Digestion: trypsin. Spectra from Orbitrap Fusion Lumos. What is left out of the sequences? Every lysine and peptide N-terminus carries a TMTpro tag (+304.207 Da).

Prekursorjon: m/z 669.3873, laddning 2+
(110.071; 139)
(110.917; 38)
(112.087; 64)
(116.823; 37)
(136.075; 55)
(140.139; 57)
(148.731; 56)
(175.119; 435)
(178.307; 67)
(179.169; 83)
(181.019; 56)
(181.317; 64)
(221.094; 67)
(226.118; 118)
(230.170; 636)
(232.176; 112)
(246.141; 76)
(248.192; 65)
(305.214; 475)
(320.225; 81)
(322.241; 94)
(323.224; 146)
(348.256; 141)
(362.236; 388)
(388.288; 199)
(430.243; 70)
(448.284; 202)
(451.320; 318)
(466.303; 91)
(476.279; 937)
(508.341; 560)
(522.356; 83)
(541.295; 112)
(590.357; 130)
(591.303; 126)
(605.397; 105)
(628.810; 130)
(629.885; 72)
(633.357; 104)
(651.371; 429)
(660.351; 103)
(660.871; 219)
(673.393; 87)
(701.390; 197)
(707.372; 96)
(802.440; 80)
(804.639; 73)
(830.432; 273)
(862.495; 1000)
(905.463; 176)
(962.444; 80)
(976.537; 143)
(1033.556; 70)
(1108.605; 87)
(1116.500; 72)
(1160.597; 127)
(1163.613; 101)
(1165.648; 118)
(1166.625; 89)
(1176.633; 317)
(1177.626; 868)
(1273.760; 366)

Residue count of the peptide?
The peptide is 7 residues long.

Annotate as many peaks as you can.
y1	451.320
y2	508.341
y5	862.495
y6	976.537
b1	362.236
b2	476.279
b4	701.390
b5	830.432
a2	448.284
a4	673.393
a5	802.440
precursor-NH3++	660.871
cleaved tag	305.214

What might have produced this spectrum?
#1 GNPQEGK (fairly confident)

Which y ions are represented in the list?
y1, y2, y5 and y6.